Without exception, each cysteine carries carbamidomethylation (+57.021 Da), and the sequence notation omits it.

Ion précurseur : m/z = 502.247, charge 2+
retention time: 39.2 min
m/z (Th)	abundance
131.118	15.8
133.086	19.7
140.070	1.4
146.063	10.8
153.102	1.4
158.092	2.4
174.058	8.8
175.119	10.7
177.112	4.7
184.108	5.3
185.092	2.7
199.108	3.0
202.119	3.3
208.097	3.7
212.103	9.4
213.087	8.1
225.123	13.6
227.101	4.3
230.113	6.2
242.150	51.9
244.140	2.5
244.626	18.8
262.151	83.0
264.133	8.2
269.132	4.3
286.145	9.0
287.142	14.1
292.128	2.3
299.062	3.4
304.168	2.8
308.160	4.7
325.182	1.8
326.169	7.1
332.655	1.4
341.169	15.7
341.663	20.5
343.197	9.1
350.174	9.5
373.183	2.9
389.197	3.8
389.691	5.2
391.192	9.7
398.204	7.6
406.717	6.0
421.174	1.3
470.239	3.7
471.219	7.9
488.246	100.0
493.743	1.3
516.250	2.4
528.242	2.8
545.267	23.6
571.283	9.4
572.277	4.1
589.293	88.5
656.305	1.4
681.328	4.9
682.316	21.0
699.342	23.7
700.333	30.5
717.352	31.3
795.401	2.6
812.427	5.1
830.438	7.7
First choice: [Acetyl]-MLQTPESR
Probability correct: 99%
Molecular formula: C41H70N12O15S
Explained intensity: 69%
Backbone bonds with an ion: 7 of 7
Fragment annotation:
a1: 146.063
y1-NH3: 158.092
b1: 174.058
y1: 175.119
internal TP: 199.108
internal QT-CO: 202.119
internal QT-H2O: 212.103
internal PE: 227.101
internal QT: 230.113
internal LQ: 242.150
y2-H2O: 244.140
y4++: 244.626
y2: 262.151
b2-H2O: 269.132
y5-H2O++: 286.145
b2: 287.142
internal LQT: 343.197
y6-H2O++: 350.174
y3-H2O: 373.183
y3: 391.192
y7-H2O++: 406.717
y4-H2O: 470.239
y4-NH3: 471.219
y4: 488.246
b4: 516.250
y5-H2O: 571.283
y5: 589.293
y6-H2O: 699.342
y6: 717.352
y7-H2O: 812.427
y7: 830.438

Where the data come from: The sample material stems from Homo sapiens. The peptides come from proteins digested with trypsin. Peptides were fragmented with HCD.